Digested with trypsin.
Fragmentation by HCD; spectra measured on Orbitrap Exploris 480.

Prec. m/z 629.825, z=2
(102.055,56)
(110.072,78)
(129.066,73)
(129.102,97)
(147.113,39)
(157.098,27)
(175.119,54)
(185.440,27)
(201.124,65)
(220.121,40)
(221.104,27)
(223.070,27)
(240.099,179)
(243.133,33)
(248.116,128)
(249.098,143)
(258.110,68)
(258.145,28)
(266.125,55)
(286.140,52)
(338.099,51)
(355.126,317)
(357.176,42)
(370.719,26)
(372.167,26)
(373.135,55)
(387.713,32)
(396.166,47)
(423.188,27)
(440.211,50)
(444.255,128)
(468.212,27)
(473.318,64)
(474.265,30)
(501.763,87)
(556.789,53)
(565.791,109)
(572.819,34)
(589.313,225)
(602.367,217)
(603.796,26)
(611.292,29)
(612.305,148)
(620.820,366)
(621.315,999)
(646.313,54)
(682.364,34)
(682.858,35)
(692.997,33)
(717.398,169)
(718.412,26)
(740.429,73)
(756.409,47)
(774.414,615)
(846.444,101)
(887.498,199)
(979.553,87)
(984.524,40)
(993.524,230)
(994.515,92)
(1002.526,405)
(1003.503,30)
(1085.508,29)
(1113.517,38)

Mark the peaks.
m/z 175.119: y1 +R
m/z 589.313: y5
m/z 717.398: y6 +K
m/z 846.444: y7 +E
m/z 993.524: y8 +F
m/z 565.791: y9++ +H
m/z 266.125: b2 +QH
m/z 556.789: y9-H2O++
m/z 248.116: b2-H2O
m/z 249.098: b2-NH3
m/z 396.166: b3-NH3
m/z 620.820: p-H2O++
m/z 621.315: p-NH3++
m/z 258.145: internal EK
m/z 102.055: immonium E
m/z 110.072: immonium H

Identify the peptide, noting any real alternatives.
* QHFEKPSVMR: 99%
Likely interfering peptide: EQDLGDEGLRK, charge 2, m/z 630.32; its peaks: y1 147.113, b2 258.110, b3 373.135, y4 473.318, y5 602.367, y7 774.414, y8 887.498, y9 1002.526, b10 1113.517